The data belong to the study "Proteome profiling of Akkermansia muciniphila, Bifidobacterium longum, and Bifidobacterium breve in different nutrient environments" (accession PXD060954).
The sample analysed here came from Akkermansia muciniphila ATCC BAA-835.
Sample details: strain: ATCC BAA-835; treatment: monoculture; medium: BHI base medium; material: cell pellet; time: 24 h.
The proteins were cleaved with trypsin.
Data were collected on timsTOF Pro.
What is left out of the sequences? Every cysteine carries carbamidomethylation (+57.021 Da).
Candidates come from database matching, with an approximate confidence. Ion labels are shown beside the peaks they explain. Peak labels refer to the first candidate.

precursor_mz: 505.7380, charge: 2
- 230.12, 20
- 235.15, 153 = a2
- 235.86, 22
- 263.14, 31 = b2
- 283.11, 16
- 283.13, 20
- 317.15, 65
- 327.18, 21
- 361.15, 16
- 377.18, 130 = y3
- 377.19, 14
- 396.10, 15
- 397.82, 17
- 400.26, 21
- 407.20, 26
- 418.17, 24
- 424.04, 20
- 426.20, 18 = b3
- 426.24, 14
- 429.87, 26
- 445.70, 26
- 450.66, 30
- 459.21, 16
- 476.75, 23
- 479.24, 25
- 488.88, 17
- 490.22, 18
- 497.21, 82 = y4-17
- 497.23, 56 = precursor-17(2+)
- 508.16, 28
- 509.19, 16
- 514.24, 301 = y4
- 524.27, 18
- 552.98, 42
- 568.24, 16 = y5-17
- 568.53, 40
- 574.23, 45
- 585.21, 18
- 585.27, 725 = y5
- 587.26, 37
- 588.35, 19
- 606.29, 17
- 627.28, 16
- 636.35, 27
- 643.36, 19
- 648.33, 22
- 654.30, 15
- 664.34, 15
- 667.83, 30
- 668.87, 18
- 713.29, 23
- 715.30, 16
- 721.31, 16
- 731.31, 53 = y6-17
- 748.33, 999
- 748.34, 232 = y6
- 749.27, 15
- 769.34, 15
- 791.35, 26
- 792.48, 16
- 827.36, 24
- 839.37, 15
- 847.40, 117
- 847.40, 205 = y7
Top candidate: YVYAHSDR, near certain
PTMs: none | Calculated monoisotopic mass: 1009.4617 Da | Precursor mass error: -0.3 ppm | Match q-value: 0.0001 | From protein: Glycosyl transferase group 1 (Amuc_2090, B2UPM1) | Residues the ladder does not order: S6-R8